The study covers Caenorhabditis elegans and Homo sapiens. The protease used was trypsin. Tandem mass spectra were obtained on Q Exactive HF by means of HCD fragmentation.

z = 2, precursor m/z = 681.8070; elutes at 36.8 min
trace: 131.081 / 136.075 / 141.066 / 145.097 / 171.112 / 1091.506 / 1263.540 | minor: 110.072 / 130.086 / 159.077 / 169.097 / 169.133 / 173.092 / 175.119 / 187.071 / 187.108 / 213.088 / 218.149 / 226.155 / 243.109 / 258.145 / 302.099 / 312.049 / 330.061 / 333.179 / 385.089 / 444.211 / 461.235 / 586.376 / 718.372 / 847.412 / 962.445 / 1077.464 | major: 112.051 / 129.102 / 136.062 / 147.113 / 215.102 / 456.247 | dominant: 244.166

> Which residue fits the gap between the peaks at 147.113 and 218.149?
A gap of 71.036 fits alanine (A), residue mass 71.037.

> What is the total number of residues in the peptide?
13 amino acid residues.

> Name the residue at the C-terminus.
Lysine, symbol K.

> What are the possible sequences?
VN[Deamidated]ADDEGSIQDAK
Conf.: 99%
Not ruled out: none

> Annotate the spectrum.
129.102 y1-18; 130.086 y1-17; 147.113 y1; 187.108 a2; 215.102 b2; 218.149 y2; 258.145 a3; 302.099 internal N[Deamidated]AD; 333.179 y3; 444.211 y4-17; 461.235 y4; 718.372 y7; 847.412 y8; 962.445 y9; 1077.464 y10; 1263.540 y12

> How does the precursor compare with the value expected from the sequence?
+3.5 ppm, based on a calculated m/z of 681.8046.